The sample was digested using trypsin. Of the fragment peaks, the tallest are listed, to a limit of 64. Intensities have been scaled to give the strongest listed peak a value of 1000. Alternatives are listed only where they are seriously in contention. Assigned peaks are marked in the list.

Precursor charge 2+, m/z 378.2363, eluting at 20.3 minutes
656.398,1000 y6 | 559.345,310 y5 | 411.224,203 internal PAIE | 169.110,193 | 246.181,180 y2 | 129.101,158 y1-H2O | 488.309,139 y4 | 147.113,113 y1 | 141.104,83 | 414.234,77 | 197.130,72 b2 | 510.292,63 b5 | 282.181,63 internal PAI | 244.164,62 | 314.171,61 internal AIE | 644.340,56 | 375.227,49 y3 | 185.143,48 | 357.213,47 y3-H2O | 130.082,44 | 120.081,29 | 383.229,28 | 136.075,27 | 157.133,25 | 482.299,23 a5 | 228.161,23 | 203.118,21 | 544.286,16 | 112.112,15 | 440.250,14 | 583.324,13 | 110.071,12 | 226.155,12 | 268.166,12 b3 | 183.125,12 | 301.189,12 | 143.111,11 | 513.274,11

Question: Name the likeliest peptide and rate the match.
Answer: VPAIEVK
Probability correct: 99%